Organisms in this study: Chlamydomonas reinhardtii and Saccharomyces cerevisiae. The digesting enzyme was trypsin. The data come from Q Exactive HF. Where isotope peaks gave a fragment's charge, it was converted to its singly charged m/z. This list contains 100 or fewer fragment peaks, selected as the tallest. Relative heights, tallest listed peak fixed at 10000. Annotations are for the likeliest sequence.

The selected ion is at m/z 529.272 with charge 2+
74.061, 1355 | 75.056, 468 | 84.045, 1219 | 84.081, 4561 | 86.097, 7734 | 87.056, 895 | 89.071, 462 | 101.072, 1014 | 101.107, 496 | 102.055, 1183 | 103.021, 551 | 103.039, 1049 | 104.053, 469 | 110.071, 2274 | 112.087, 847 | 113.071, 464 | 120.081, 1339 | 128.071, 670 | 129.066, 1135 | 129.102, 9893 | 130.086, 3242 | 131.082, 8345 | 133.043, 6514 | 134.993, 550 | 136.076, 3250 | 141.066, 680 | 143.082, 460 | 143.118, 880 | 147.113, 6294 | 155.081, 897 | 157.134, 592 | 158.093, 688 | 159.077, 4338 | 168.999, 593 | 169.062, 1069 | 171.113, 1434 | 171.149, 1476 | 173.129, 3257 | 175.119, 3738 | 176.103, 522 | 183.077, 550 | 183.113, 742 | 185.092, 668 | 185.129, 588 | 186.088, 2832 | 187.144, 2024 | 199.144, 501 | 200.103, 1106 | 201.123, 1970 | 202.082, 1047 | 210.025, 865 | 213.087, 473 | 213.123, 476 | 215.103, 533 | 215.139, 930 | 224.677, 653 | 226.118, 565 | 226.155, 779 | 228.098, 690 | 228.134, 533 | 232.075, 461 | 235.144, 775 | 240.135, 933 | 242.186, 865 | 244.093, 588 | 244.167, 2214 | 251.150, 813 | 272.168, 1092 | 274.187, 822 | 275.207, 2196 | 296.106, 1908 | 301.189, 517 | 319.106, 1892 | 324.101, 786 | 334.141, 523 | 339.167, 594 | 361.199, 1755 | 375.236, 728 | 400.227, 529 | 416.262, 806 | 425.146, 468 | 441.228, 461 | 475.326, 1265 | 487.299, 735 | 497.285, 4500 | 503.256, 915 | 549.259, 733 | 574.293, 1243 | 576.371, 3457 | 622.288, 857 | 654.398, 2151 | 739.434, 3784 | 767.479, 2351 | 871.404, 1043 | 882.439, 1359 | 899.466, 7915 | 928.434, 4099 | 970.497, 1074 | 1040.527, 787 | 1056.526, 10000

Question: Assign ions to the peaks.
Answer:
74.061 → imm(T)
84.081 → imm(K-NH3)
86.097 → imm(L/I)
101.107 → imm(K)
129.102 → y1-H2O
130.086 → y1-NH3
131.082 → a2
133.043 → imm(C(cam))
136.076 → imm(Y)
141.066 → b2-H2O
147.113 → y1
159.077 → b2
275.207 → y2
319.106 → b3
425.146 → C(+57.02)YT internal
441.228 → y7-H2O 2+
475.326 → y4
576.371 → y5
739.434 → y6
882.439 → y7-NH3
899.466 → y7
970.497 → y8

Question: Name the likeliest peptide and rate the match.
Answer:
  SAC(+57.02)YTSLKK | 0.99

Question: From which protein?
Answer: Heat shock protein STI1 (STI1, P15705, Saccharomyces cerevisiae), residues 47 to 55.

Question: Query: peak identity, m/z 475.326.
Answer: At m/z 475.326: y4, corresponding to the last 4 residues (SLKK), charge 1+.